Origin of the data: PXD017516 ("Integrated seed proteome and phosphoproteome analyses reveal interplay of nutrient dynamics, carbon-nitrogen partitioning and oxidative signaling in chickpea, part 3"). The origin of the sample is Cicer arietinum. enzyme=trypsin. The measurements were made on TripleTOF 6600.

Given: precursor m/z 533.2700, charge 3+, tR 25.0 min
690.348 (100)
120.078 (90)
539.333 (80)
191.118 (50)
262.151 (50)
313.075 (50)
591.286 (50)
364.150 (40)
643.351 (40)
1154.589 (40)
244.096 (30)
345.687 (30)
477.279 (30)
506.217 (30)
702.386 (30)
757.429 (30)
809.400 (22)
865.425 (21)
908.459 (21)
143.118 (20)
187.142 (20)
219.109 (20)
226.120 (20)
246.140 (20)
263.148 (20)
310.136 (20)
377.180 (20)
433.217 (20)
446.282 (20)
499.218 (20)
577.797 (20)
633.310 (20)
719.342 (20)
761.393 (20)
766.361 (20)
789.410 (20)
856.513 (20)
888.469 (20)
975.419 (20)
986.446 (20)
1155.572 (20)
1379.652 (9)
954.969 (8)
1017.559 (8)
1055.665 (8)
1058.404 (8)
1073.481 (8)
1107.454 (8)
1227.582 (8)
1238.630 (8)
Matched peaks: y6 = 690.348 | a2 = 191.118 | y2 = 262.151 | internal PQHEV = 591.286 | y10 = 1154.589 | y4 = 506.217 | b7 = 809.400 | b8 = 908.459 | b2 = 219.109 | y3 = 377.180 | y10^2 = 577.797 | y11-17^2 = 633.310 | y7 = 789.410 | y8 = 888.469
Best candidate: AFPQHEVVAIEDSR [99%]
Mods: none
Molecular formula: C70H108N20O23
Calculated monoisotopic mass: 1596.7896 Da
Explained intensity: 36%
Cleavages seen: 8 of 13
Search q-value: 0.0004
Source protein: Agmatine deiminase (LOC101501641, A0A1S2YR67)
Location: 342-355
Species: Cicer arietinum
Precursor neutral mass: 1596.788 Da
Residues the ladder does not order: A1-F2, P3-Q4, H5-E6, A9-I10, S13-R14